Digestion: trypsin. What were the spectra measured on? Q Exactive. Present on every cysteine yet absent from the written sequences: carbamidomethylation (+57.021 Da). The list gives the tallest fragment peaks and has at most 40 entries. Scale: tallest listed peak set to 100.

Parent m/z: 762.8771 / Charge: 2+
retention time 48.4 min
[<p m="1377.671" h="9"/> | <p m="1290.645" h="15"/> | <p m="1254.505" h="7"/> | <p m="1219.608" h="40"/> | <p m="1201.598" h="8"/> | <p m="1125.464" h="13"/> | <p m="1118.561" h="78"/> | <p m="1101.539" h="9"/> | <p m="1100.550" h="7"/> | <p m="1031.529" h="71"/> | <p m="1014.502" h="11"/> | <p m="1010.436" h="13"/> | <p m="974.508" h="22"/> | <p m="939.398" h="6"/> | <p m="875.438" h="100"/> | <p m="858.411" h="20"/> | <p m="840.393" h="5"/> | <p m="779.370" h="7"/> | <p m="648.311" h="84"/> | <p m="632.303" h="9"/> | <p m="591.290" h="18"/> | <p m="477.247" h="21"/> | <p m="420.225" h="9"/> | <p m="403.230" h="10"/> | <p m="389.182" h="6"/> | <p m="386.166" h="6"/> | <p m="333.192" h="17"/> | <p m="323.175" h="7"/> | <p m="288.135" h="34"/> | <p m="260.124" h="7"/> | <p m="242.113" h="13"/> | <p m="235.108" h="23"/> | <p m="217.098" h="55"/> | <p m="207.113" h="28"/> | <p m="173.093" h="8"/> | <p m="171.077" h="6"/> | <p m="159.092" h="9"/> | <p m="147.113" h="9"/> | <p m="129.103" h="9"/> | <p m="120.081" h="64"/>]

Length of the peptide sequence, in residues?
The peptide is 15 residues long.

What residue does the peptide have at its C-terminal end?
The residue is lysine (K).

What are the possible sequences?
FSATSGVNLGNGSWK
Confidence in the match: 99%

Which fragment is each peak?
120.081: imm(F)
129.103: y1-H2O
147.113: y1
159.092: imm(W)
173.093: int AT
207.113: a2
217.098: b2-H2O
235.108: b2
242.113: int SAT-H2O
260.124: int SAT
288.135: b3-H2O
333.192: y2
389.182: b4-H2O
420.225: y3
477.247: y4
591.290: y5
632.303: b7-H2O
648.311: y6
858.411: y8-NH3
875.438: y8
974.508: y9
1014.502: y10-NH3
1031.529: y10
1100.550: y11-H2O
1101.539: y11-NH3
1118.561: y11
1201.598: y12-H2O
1219.608: y12
1290.645: y13
1377.671: y14

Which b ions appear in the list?
b2.

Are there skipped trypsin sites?
No missed cleavages.

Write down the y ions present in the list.
y1, y2, y3, y4, y5, y6, y8, y9, y10, y11, y12, y13 and y14.

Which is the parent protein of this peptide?
META domain-containing protein (FUT82_14240, A0A0B7GWS9, Treponema phagedenis), residues 79 to 93.